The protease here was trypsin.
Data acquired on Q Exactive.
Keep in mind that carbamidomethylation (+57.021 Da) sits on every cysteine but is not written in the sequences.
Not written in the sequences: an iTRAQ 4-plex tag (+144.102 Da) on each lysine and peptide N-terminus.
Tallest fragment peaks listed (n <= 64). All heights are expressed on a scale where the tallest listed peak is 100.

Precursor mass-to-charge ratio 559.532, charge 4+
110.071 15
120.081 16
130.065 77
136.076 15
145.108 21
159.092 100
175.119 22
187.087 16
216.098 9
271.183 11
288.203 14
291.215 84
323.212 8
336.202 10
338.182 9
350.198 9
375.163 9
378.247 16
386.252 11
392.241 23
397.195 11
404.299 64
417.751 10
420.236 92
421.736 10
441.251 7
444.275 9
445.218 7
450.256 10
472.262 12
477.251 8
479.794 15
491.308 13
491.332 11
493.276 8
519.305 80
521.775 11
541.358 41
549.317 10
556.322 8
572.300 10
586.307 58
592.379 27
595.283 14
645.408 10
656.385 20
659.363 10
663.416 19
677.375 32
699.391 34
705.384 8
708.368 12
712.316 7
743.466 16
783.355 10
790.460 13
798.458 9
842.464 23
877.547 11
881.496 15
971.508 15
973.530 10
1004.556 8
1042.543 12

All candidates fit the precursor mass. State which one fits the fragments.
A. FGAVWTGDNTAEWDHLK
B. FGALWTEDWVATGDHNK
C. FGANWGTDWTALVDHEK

Answer: A
Number of matched b and y ions: 14 for A, 3 for B and 2 for C.

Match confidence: 99%
Fragment assignments: 159.092 immonium W; 420.236 b3; 291.215 y1; 519.305 b4; 404.299 y2; 541.358 y3; 392.241 a3; 842.464 y5; 145.108 whole tag; 656.385 y4; 120.081 immonium F; 110.071 immonium H; 971.508 y6; 491.308 a4; 1042.543 y7; 271.183 y3(2+); 521.775 y7(2+); 421.736 y5(2+); 572.300 y8(2+); 216.098 int NT; 705.384 b5; 477.251 y6-H2O(2+)